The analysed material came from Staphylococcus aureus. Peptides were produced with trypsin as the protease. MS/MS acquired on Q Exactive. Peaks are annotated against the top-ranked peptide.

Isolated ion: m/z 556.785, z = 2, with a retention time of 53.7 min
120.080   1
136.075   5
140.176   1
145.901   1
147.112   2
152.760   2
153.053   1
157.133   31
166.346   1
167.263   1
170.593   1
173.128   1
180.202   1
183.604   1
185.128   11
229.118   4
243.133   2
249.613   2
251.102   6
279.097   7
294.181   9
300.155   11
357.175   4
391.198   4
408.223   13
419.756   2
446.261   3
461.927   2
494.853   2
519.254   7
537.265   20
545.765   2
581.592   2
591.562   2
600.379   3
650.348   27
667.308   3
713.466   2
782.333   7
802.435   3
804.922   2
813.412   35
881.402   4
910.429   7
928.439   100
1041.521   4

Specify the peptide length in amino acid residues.
The peptide is 9 residues long.

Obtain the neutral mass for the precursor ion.
Mass (neutral) 1111.555 Da, computed as (m/z − 1.00728) × 2.

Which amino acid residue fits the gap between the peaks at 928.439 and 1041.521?
The distance between the peaks is 113.082, which fits the residue mass of leucine or isoleucine (L/I), 113.084.

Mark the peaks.
147.112,y1 +K
294.181,y2 +F
408.223,y3 +N
537.265,y4 +E
650.348,y5 +L
813.412,y6 +Y
928.439,y7 +D
1041.521,y8 +L
185.128,b2 +AL
300.155,b3 +D
391.198,y3-NH3
519.254,y4-H2O
910.429,y7-H2O
157.133,a2
229.118,internal LD
243.133,internal LE
251.102,internal DY-CO
279.097,internal DY
357.175,internal LEN
120.080,immonium F
136.075,immonium Y

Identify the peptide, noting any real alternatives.
ALDYLENFK 99%

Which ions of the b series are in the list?
b2 and b3.

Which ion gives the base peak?
The ion at m/z 928.439 is y7, corresponding to the last 7 residues (DYLENFK), charge 1+.

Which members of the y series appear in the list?
y1, y2, y3, y4, y5, y6, y7 and y8.

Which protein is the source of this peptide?
Methylenetetrahydrofolate--tRNA-(uracil-5-)-methyltransferase TrmFO (trmFO, P64234), residues 424 to 432.